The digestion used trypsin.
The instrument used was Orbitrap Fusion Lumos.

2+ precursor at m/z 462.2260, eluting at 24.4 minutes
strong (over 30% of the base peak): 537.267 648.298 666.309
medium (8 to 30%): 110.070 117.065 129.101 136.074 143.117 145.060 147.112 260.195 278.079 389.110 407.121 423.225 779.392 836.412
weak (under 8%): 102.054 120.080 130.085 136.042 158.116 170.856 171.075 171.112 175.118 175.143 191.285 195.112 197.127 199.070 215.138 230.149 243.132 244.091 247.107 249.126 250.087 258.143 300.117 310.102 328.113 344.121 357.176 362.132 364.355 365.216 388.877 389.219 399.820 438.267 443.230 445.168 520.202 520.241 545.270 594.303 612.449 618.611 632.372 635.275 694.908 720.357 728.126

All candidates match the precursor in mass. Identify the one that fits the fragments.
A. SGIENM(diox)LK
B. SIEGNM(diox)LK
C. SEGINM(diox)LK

Select A (SGIENM(diox)LK).

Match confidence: very likely
Matched peaks:
y1 147.11
y2 260.20
y3 423.23
y4 537.27
y5 666.31
y6 779.39
y7 836.41
b2 145.06
b3 258.14
y1-H2O 129.10
y1-NH3 130.09
y4-NH3 520.24
y5-H2O 648.30
a2 117.07
a3 230.15
int. GI-CO 143.12
int. GI 171.11
int. IE-CO 215.14
int. IE 243.13
int. EN 244.09
int. NM(diox)-CO 250.09
int. NM(diox) 278.08
int. IEN 357.18
int. ENM(diox)-H2O 389.11
int. ENM(diox) 407.12
int. IENM(diox) 520.20
immonium E 102.05